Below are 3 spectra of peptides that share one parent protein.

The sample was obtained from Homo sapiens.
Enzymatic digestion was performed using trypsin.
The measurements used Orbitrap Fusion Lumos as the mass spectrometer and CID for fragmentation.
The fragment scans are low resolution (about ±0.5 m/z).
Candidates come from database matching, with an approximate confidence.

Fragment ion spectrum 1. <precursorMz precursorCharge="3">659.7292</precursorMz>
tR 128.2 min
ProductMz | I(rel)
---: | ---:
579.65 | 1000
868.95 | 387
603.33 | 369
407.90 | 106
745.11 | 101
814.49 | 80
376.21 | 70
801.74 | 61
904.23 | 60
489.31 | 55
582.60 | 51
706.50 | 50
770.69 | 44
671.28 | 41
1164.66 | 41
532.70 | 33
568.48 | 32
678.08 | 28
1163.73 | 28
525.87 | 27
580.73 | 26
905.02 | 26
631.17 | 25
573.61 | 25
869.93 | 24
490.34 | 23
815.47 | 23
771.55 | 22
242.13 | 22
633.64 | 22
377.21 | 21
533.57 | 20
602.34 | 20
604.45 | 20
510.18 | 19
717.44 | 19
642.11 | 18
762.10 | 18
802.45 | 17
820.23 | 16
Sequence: GLAPVQAYLHIPDIIK(tmt)
Posterior probability: 99%
Not ruled out: -
Labelled peaks:
ion	m/z
b3	242.13
y1	376.21
y1+i	377.21
y5²⁺	407.90
y2	489.31
y2+i	490.34
b10²⁺	525.87
y13³⁺	579.65
b11²⁺	582.60
y3	602.34
y14³⁺	603.33
b12²⁺	631.17
y10²⁺	706.50
y4	717.44
b14²⁺	745.11
y11²⁺	770.69
b15²⁺	801.74
y5	814.49
y5+i	815.47
y13²⁺	868.95
y14²⁺	904.23
b11	1163.73

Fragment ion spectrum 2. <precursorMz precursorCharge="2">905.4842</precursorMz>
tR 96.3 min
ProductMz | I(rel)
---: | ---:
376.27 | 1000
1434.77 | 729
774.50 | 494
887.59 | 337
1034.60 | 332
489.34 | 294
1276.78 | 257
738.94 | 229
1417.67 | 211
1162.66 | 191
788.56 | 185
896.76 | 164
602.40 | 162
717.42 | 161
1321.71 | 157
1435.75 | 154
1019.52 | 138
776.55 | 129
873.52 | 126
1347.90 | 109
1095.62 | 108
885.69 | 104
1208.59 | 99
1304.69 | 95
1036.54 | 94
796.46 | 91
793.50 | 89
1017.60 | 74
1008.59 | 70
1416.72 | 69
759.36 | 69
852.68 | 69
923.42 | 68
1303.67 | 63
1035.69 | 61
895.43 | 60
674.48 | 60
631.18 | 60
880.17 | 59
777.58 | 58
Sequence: AYVEANQM(ox)LGDLIK(tmt)
Posterior probability: 99%
Not ruled out: -
Labelled peaks:
ion	m/z
y1	376.27
y2	489.34
y3	602.40
b6-NH3	631.18
y10²⁺	674.48
y4	717.42
y11²⁺	738.94
b7-NH3	759.36
y5	774.50
y12²⁺	788.56
y6	887.59
a8	895.43
precursor-H2O²⁺	896.76
b8	923.42
a9	1008.59
y7-NH3	1017.60
b9-NH3	1019.52
y7	1034.60
y7+i	1035.69
b9	1036.54
y8	1162.66
b11	1208.59
y9	1276.78
b12-H2O	1303.67
b12-NH3	1304.69
b12	1321.71
y10	1347.90
b13-H2O	1416.72
b13-NH3	1417.67
b13	1434.77
b13+i	1435.75

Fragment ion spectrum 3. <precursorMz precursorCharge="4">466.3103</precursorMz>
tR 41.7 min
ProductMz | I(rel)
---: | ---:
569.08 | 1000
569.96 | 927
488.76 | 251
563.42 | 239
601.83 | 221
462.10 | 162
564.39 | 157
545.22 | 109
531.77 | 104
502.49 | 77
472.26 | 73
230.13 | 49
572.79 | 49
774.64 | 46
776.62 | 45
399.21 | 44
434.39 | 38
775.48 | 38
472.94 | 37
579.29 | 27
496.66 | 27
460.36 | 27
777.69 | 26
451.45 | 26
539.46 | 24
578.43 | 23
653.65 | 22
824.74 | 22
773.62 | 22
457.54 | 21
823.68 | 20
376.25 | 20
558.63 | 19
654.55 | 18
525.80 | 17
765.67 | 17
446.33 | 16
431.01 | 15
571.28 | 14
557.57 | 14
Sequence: RLEYK(tmt)PIK(tmt)K(tmt)
Posterior probability: 98%
Not ruled out: -
Labelled peaks:
ion	m/z
y1	376.25
b3	399.21
b5²⁺	460.36
precursor-H2O⁴⁺	462.10
y4²⁺	472.26
y6³⁺	488.76
y7³⁺	531.77
b4-NH3	545.22
y8-H2O³⁺	563.42

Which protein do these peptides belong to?
Pyruvate carboxylase, mitochondrial (PC, P11498).

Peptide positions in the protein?
RLEYKPIKK (31-39), GLAPVQAYLHIPDIIK (89-104), AYVEANQMLGDLIK (893-906).

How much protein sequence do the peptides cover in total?
A total of 39 of 1178 residues (3%).